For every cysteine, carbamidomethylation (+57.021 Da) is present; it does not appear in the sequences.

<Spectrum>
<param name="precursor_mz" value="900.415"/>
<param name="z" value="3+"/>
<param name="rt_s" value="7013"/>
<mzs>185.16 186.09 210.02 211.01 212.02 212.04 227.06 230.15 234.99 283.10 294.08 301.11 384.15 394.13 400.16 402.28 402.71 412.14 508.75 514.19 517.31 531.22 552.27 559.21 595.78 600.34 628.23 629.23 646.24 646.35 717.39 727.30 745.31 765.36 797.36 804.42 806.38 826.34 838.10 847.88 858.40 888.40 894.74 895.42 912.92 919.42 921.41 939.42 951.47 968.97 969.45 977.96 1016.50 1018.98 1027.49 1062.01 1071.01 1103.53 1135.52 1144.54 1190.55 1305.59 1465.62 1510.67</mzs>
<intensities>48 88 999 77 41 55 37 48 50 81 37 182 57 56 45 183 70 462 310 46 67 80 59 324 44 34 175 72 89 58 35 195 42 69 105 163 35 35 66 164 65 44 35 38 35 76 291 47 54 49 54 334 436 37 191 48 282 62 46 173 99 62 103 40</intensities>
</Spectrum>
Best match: [Gln->pyro-Glu]-QDGQFSVLFTKCDSSPDSAEDVRK
Confidence in the match: almost certain
Mods: cyclisation to pyroglutamate on the N-terminus; Chemical formula: C114H175N31O43S; Calculated mass: 2698.2181 Da; Bonds covered: 18 of 23; Organism: Bos taurus; Residues the ladder does not order: Q1-D2, G3-Q4, P16-D17, V22-K24
What each peak is:
- 186.09: internal-GQ
- 227.06: b2
- 230.15: internal-TK
- 301.11: internal-DGQ
- 384.15: a4
- 394.13: b4-H2O
- 402.28: y3
- 402.71: y7^2+
- 412.14: b4
- 508.75: y9^2+
- 517.31: y4
- 531.22: a5
- 552.27: y10^2+
- 559.21: b5
- 595.78: y11^2+
- 628.23: b6-H2O
- 646.24: b6
- 646.35: y5
- 717.39: y6
- 727.30: b7-H2O
- 745.31: b7
- 797.36: y14^2+
- 804.42: y7
- 847.88: y15^2+
- 858.40: b8
- 921.41: y16^2+
- 969.45: y17-NH3^2+
- 977.96: y17^2+
- 1016.50: y9
- 1018.98: y18-NH3^2+
- 1027.49: y18^2+
- 1062.01: y19-H2O^2+
- 1071.01: y19^2+
- 1103.53: y10
- 1135.52: y20-H2O^2+
- 1144.54: y20^2+
- 1190.55: y11
- 1305.59: y12
- 1465.62: y13

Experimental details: Species in the dataset: Homo sapiens and Mus musculus. Digestion was done with trypsin. Acquisition instrument: Q Exactive.